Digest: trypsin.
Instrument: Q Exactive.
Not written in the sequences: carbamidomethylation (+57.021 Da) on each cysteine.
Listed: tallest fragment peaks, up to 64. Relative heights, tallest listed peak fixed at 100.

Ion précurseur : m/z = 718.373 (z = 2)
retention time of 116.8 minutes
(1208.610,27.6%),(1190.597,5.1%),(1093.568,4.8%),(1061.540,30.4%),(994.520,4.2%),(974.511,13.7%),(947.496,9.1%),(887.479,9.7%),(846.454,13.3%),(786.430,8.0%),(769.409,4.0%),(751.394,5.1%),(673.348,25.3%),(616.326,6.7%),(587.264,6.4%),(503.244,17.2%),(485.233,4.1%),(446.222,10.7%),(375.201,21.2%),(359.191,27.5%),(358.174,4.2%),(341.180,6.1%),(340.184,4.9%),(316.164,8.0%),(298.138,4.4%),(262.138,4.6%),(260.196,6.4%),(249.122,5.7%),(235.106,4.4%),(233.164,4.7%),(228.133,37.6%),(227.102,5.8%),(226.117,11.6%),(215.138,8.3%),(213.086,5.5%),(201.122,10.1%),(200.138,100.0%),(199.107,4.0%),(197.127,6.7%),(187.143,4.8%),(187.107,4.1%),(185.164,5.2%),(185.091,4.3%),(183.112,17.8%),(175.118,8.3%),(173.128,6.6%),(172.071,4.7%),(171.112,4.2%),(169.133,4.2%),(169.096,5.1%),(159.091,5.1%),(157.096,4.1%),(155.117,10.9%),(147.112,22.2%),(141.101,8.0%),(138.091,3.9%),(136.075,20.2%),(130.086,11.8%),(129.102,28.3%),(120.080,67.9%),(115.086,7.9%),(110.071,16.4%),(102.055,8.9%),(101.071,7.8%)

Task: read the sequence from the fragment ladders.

The precursor m/z of 718.373 at charge 2+ translates to a neutral mass of 1434.731 Da.

Starting from water plus a proton (19.018), the y series reads from the C-terminus:
y1 147.112: +128.094 = K
y2 262.138: +115.026 = D
y3 359.191: +97.053 = P
y4 446.222: +87.031 = S
y5 503.244: +57.022 = G
y6 616.326: +113.082 = L/I
y7 673.348: +57.022 = G
y8 786.430: +113.082 = L/I
y9 887.479: +101.049 = T
y10 974.511: +87.032 = S
y11 1061.540: +87.029 = S
y12 1208.610: +147.070 = F
Remaining mass between the last y ion and MH+: 227.13 = possibly A + R, or L/I + N, or Q + V

b series (read from the N-terminus; start 1.007, a proton):
b2 228.133: +227.126 = possibly A + R, or L/I + N, or Q + V
b3 375.201: +147.068 = F

That gives <gap 227.126>FSSTLGLGSPDK; these steps do not settle the rest. Any L could be I.

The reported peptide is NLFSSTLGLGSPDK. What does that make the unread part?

Gap 227.126 -> NL (227.127)
The peptide's calculated mass is 1434.735 Da.

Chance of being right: 0.99
Fragment matches: 147.112 y1+; 262.138 y2+; 359.191 y3+; 446.222 y4+; 503.244 y5+; 616.326 y6+; 673.348 y7+; 786.430 y8+; 887.479 y9+; 974.511 y10+; 1061.540 y11+; 1208.610 y12+; 228.133 b2+; 375.201 b3+; 129.102 y1-H2O+; 130.086 y1-NH3+; 341.180 y3-H2O+; 485.233 y5-H2O+; 769.409 y8-NH3+; 1190.597 y12-H2O+; 358.174 b3-NH3+; 200.138 a2+; 157.096 internal SP-CO; 171.112 internal LG; 185.091 internal SP; 187.143 internal TL-CO; 197.127 internal TL-H2O; 213.086 internal PD; 215.138 internal TL; 235.106 internal FS; 120.080 imm. F